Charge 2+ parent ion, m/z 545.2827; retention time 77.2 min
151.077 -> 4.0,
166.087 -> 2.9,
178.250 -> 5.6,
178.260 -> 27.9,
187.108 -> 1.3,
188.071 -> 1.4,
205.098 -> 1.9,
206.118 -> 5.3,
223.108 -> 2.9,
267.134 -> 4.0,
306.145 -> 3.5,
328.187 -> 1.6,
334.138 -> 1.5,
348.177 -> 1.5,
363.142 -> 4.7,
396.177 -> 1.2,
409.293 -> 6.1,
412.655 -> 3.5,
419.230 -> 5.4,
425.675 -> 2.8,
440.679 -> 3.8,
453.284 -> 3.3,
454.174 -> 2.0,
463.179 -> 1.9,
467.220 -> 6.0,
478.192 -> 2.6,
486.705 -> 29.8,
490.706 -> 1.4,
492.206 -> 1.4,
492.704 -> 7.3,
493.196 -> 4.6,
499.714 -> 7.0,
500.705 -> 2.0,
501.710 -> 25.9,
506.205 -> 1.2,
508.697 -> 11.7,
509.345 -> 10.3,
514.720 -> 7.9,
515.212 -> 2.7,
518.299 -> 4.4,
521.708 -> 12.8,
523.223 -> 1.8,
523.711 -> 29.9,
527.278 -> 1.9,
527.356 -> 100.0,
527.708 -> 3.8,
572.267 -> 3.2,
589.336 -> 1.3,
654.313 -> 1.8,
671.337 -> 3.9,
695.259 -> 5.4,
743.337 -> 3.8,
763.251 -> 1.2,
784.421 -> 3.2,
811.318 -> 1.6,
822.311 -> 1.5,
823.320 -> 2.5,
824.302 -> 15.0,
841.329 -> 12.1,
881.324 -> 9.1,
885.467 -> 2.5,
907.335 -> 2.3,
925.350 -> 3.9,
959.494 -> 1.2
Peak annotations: 205.10: y1 | 306.15: y2 | 419.23: y3 | 518.30: y4 | 589.34: y5 | 572.27: b6 | 671.34: b7 | 784.42: b8 | 885.47: b9 | 654.31: b7-NH3
Putative peptide: ESIGNAVLTW
How sure: 90%
Elemental formula: C49H76N12O16; Mass error: +0.6 ppm; Cleavages seen: 5 of 9; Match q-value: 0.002; Source protein: TBC1 domain family member 14 (TBC1D14, Q9P2M4); Location: 368-377; Measured neutral mass: 1088.551 Da

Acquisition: The sample under study is from Homo sapiens. The sample: material: brain tumor tissue; clinical group: medulloblastoma; extract: HLA class I immunoprecipitation (W6/32). The peptides under study were measured in the absence of a protease digestion step. MS2 spectra: CID, acquired on Orbitrap Fusion Lumos.